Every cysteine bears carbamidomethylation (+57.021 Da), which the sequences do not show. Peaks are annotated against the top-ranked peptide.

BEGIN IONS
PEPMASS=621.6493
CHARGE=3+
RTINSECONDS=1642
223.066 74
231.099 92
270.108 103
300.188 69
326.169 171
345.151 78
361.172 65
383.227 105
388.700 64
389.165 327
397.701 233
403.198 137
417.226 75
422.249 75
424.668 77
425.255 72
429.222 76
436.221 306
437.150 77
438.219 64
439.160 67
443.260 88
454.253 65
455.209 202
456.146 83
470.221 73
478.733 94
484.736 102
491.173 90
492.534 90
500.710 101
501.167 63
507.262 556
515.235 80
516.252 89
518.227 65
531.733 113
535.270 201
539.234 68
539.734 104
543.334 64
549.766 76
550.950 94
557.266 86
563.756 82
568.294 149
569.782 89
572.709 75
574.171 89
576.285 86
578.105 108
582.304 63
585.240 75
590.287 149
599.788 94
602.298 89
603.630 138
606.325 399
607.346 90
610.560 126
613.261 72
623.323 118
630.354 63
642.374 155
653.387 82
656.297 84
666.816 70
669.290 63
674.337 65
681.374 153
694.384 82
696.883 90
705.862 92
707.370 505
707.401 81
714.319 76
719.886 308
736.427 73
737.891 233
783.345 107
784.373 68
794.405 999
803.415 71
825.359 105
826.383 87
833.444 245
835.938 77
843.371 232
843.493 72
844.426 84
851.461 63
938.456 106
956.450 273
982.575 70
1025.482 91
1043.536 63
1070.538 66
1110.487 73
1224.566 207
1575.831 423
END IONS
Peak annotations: y8+ at 794.405, y5+ at 507.262, y7+ at 707.370, y15+ at 1575.831, y6+ at 606.325, b4+ at 389.165, y4+ at 436.221, b9+ at 956.450, y8++ at 397.701, y14++ at 737.891, b8+ at 843.371, int PVEE at 455.209, int PVE at 326.169, int PVEELI at 681.374, int PVEEL at 568.294, b9-H2O+ at 938.456, b8-H2O+ at 825.359, b3-H2O+ at 270.108, y5-CH4SO+ at 443.260, y16-NH3++ at 844.426, b7+ at 714.319, y9-CH4SO++ at 422.249, y9-CH4SO+ at 843.493, a4+ at 361.172, y9++ at 454.253, y8-H2O++ at 388.700
Best candidate: GTETPVEELISTVAAAM(+15.99)K
Estimated probability: 99%
Monoisotopic mass: 1861.9343 Da
Error: -4.4 ppm
Explained intensity: 47%
Bond coverage: 10 of 17
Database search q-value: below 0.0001
Protein: Small ribosomal subunit protein bS6 (rpsF, B2UL25)
Location: 14-31
Stretches of unproven order: G1-E3, P5-E7, A15-K18

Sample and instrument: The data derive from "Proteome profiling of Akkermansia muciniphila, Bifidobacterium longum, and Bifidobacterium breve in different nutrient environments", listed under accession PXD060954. The sample originates from Akkermansia muciniphila ATCC BAA-835. Recorded for this sample: strain: ATCC BAA-835; treatment: monoculture; medium: BHI base medium; material: cell pellet; time: 24 h. Enzymatic digestion was performed using trypsin. Spectra were acquired on timsTOF Pro.